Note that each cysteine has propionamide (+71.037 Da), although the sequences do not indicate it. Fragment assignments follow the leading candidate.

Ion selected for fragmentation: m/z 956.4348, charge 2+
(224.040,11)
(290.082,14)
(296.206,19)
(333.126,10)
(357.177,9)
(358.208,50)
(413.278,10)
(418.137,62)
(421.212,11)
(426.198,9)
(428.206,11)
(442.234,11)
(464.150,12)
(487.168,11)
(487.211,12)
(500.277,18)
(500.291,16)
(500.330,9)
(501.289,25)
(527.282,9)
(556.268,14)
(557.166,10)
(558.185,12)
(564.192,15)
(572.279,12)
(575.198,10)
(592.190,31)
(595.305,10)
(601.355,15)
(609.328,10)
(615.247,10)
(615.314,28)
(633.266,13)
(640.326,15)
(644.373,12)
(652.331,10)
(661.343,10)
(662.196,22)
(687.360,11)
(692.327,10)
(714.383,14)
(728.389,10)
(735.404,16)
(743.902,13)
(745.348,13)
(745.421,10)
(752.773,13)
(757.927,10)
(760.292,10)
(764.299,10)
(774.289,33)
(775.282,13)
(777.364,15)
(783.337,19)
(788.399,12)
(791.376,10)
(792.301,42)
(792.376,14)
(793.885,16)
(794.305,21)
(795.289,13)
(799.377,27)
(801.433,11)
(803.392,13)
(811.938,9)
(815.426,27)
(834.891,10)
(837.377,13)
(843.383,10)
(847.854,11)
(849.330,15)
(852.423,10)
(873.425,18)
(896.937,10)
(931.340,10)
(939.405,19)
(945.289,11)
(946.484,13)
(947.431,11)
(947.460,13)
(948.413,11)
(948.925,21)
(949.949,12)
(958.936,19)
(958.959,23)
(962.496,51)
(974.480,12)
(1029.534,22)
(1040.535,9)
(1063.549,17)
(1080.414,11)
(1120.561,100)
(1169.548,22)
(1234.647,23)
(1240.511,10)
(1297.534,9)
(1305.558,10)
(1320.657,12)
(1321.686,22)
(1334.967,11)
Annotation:
- y3, 358.208
- y5, 500.277
- y6, 615.314
- y7, 728.389
- y8, 815.426
- y9, 962.496
- y10, 1063.549
- y11, 1120.561
- y13, 1320.657
- b2, 290.082
- b3, 418.137
- b4, 592.190
- b6, 792.301
- b7, 849.330
- b11, 1297.534
- y13-NH3++, 652.331
- y15-NH3++, 803.392
- b5-NH3, 662.196
- b6-H2O, 774.289
- b6-NH3, 775.282
- b9-NH3, 1080.414
- a4, 564.192
- precursor-H2O++, 947.431
Ranking:
- CDQCSLGTFSLDAANPK (prob. 0.99)
PTMs: only the fixed ones; Monoisotopic mass: 1910.8502 Da; Error: +2.5 ppm; Intensity explained: 38%; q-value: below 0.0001

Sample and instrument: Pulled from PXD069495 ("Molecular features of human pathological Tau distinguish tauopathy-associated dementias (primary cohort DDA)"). Sample: Homo sapiens. The sample: material: cerebral cortex; clinical group: Alzheimer disease; extract: sarkosyl-insoluble fraction. Digest: trypsin. Instrument for these spectra: timsTOF Pro.